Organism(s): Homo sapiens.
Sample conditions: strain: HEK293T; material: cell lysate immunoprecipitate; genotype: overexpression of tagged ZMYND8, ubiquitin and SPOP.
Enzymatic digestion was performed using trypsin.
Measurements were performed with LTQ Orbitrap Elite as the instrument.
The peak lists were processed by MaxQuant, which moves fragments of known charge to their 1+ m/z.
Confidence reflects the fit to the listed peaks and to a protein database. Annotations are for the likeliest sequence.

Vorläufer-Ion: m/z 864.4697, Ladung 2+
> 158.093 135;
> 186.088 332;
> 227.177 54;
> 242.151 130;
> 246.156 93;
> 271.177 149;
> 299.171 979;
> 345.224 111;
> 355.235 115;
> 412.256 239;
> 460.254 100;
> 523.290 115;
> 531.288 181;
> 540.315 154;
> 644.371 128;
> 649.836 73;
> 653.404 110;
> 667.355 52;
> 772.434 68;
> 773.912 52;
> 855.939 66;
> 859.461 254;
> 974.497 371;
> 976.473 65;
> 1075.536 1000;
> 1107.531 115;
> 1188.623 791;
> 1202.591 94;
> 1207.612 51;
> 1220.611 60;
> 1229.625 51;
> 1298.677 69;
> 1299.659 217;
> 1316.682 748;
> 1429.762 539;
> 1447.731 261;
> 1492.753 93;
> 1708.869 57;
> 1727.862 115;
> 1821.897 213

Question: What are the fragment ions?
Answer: 246.16: y2; 345.22: y3; 460.25: y4; 531.29: y5; 644.37: y6; 772.43: y7; 859.46: y8; 974.50: y9; 1075.54: y10; 1188.62: y11; 1316.68: y12; 1429.76: y13; 186.09: b2; 299.17: b3; 412.26: b4; 540.32: b5; 653.40: b6; 1298.68: y12-H2O; 1299.66: y12-NH3; 649.84: y12-H2O(2+); 523.29: b5-NH3; 158.09: a2; 271.18: a3; 227.18: internal-LL; 242.15: internal-LQ; 355.24: internal-LLQ

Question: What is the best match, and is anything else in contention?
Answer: {"NALLQLTDSQIADVAR": "99%"}

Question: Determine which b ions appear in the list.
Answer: b2, b3, b4, b5 and b6.

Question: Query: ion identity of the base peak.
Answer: The ion y10 gives the peak at m/z 1075.536; it corresponds to the last 10 residues (TDSQIADVAR), charge 1+.